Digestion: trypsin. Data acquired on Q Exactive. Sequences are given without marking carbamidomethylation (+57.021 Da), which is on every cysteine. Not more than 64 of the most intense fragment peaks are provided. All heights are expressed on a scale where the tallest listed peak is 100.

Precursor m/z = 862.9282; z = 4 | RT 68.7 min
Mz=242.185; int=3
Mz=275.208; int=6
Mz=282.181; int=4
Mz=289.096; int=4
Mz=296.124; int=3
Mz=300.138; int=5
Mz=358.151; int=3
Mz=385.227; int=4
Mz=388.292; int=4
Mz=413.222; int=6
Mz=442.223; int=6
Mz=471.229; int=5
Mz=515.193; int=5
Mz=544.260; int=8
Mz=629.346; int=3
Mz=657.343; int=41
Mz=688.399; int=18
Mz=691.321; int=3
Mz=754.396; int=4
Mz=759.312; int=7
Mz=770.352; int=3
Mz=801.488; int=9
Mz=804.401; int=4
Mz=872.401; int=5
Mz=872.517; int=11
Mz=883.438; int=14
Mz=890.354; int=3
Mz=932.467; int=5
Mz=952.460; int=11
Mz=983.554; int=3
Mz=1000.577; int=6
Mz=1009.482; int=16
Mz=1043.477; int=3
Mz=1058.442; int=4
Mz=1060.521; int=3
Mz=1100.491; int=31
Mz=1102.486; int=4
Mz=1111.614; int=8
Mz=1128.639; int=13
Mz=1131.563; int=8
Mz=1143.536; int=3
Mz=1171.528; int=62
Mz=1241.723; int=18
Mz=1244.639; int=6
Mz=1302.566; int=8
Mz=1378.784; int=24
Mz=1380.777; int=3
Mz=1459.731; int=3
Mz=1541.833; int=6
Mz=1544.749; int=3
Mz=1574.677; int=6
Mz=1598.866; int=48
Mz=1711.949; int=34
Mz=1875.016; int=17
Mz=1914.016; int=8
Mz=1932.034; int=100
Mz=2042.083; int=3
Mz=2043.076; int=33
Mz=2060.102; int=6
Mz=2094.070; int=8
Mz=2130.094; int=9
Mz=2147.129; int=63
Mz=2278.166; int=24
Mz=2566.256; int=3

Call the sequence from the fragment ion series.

For the precursor at m/z 862.9282 in charge state 4+, the neutral mass is 3447.684 Da.

y fragments, read from the C-terminus, starting with one water and one proton (19.018):
y2 275.208: +256.190 = perhaps K + K
y3 388.292: +113.084 = L/I
y(n) 688.399: +300.107 = a gap that could be H + Y, or N + W
y(n) 801.488: +113.089 = L/I
y(n) 872.517: +71.029 = A
y(n) 1000.577: +128.060 = Q
y(n) 1128.639: +128.062 = Q
y(n) 1241.723: +113.084 = L/I
y(n) 1378.784: +137.061 = H
y(n) 1541.833: +163.049 = Y
y(n) 1598.866: +57.033 = G
y(n) 1711.949: +113.083 = L/I
y(n) 1875.016: +163.067 = Y
y(n) 1932.034: +57.018 = G
y(n) 2060.102: +128.068 = Q
y(n) 2147.129: +87.027 = S
y(n) 2278.166: +131.037 = M
y(n) 2566.256: +288.090 = a gap that could be C(+57.02) + Q
How far from the last y ion to MH+? 882.43 = a gap of unknown composition

Beginning at a proton (1.007), read the b ions from the N-terminus:
b(n) 282.181: +281.174 = a gap of unknown composition
b(n) 413.222: +131.041 = M
b(n) 657.343: +244.121 = a gap that could be F + P, or L/I + M
b(n) 754.396: +97.053 = P
b(n) 883.438: +129.042 = E
b(n) 1043.477: +160.039 = C(+57.02)
b(n) 1100.491: +57.014 = G
b(n) 1171.528: +71.037 = A
b(n) 1302.566: +131.038 = M
b(n) 1574.677: +272.111 = a gap of unknown composition

Putting the steps together: (281.174 Da)M(244.121 Da)PECGAMSQGYLGYHLQQAL(300.107 Da)L(256.190 Da). This is not a full sequence. L = Leu or Ile.

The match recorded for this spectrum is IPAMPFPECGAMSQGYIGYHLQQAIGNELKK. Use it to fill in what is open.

The gap of 281.174 is IPA, calculated 281.174.
The gap of 244.121 is PF, calculated 244.121.
The gap of 300.107 is GNE, calculated 300.107.
The gap of 256.190 is KK, calculated 256.190.
Peptide mass: 3447.678 Da (calculated).

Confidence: 95%
Ions assigned: 1932.03: y17 | 2147.13: y19 | 1171.53: b11 | 1598.87: y14 | 657.34: b6 | 1711.95: y15 | 2043.08: y18-NH3 | 1100.49: b10 | 2278.17: y20 | 1378.78: y12 | 688.40: y6 | 1241.72: y11 | 1875.02: y16 | 883.44: b8 | 1128.64: y10 | 872.52: y8 | 801.49: y7 | 2130.09: y19-NH3 | 1111.61: y10-NH3 | 1302.57: b12 | 1914.02: y17-H2O | 544.26: internal PAMPF | 413.22: b4 | 1574.68: b15 | 1541.83: y13 | 1000.58: y9 | 2060.10: y18 | 275.21: y2 | 515.19: internal PECGA | 300.14: internal PAM | 754.40: b7 | 282.18: b3 | 289.10: internal CGA | 388.29: y3 | 385.23: a4 | 629.35: a6 | 358.15: internal GYH | 2566.26: y23 | 2042.08: y18-H2O | 1043.48: b9 | 1143.54: a11 | 983.55: y9-NH3 | 242.19: internal LK